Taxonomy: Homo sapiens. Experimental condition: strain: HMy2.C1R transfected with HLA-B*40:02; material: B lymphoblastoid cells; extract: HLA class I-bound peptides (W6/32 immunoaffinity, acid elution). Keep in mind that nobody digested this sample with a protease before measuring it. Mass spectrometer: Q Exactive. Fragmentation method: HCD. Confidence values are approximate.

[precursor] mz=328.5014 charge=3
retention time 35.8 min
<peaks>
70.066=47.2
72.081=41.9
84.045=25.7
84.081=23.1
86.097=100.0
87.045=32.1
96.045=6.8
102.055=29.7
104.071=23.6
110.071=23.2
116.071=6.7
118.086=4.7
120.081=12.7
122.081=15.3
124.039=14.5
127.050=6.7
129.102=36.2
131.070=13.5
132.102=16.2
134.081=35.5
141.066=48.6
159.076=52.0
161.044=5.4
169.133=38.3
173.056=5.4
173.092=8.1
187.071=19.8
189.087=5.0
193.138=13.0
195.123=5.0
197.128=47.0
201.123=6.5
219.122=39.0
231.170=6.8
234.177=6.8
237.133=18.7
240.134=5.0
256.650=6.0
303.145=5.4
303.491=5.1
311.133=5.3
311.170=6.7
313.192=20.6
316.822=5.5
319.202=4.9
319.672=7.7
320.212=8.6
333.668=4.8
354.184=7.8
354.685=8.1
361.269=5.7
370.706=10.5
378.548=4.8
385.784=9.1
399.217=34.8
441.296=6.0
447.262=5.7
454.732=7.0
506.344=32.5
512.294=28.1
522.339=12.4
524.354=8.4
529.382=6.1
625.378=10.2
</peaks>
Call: GEGDLSRHL
P(correct): 99%
Calculated monoisotopic mass: 982.4832 Da
Matched intensity: 34%
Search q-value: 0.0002
Source protein: Abnormal spindle-like microcephaly-associated protein (ASPM, Q8IZT6)
Position in protein: 936-944
Neutral mass: 982.482 Da
Order not fixed by the main ion series: G1-E2, S6-H8
What each peak is:
<peaks>
70.066=47.2 = ?
72.081=41.9 = ?
84.045=25.7 = imm E-H2O
84.081=23.1 = ?
86.097=100.0 = imm L/I
87.045=32.1 = ?
96.045=6.8 = ?
102.055=29.7 = imm E
104.071=23.6 = ?
110.071=23.2 = imm H
116.071=6.7 = ?
118.086=4.7 = ?
120.081=12.7 = ?
122.081=15.3 = ?
124.039=14.5 = ?
127.050=6.7 = ?
129.102=36.2 = ?
131.070=13.5 = ?
132.102=16.2 = y1
134.081=35.5 = ?
141.066=48.6 = ?
159.076=52.0 = a2
161.044=5.4 = ?
169.133=38.3 = ?
173.056=5.4 = ?
173.092=8.1 = ?
187.071=19.8 = b2
189.087=5.0 = ?
193.138=13.0 = ?
195.123=5.0 = ?
197.128=47.0 = ?
201.123=6.5 = ?
219.122=39.0 = ?
231.170=6.8 = ?
234.177=6.8 = ?
237.133=18.7 = ?
240.134=5.0 = ?
256.650=6.0 = y4^2
303.145=5.4 = ?
303.491=5.1 = ?
311.133=5.3 = ?
311.170=6.7 = ?
313.192=20.6 = y5^2
316.822=5.5 = ?
319.202=4.9 = ?
319.672=7.7 = ?
320.212=8.6 = ?
333.668=4.8 = ?
354.184=7.8 = ?
354.685=8.1 = ?
361.269=5.7 = ?
370.706=10.5 = y6^2
378.548=4.8 = ?
385.784=9.1 = ?
399.217=34.8 = y7^2
441.296=6.0 = ?
447.262=5.7 = ?
454.732=7.0 = y8-H2O^2
506.344=32.5 = ?
512.294=28.1 = y4
522.339=12.4 = ?
524.354=8.4 = ?
529.382=6.1 = ?
625.378=10.2 = y5
</peaks>